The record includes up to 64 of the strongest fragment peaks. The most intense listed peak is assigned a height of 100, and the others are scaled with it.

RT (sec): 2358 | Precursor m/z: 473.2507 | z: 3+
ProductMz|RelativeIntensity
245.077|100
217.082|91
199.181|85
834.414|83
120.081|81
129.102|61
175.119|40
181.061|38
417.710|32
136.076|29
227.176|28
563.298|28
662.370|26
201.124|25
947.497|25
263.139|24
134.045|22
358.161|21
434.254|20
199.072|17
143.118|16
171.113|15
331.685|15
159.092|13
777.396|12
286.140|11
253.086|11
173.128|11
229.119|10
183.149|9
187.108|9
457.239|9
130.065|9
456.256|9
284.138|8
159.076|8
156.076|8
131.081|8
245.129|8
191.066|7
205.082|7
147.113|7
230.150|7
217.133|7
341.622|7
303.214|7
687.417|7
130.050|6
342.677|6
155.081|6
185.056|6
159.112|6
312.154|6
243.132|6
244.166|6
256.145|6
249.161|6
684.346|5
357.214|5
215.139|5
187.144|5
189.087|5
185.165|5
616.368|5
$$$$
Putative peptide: DELLIGDVEMKR
Estimated probability: 99%
Chemical formula: C60H104N16O21S
Monoisotopic mass: 1416.7283 Da
Cleavages seen: 10 of 11
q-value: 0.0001
Source protein: Mitochondrial amidoxime reducing component 2 (Mtarc2, Q922Q1)
Peak labels:
ion	m/z
b2	245.077
a2	217.082
int. LL-28	199.181
y7	834.414
y1	175.119
y7^2+	417.710
int. LL	227.176
y4	563.298
y5	662.370
int. VE-28	201.124
y8	947.497
b3	358.161
y3	434.254
int. IG-28	143.118
int. IG	171.113
y5^2+	331.685
y6	777.396
int. IGD	286.140
int. VE	229.119
y2	303.214
int. EL	243.132
int. EL-28	215.139

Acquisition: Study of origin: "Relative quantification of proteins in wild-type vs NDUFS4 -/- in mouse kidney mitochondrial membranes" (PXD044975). Organism: Mus musculus. The enzyme used for digestion was trypsin. Acquisition details: instrument Q Exactive HF, fragmentation HCD.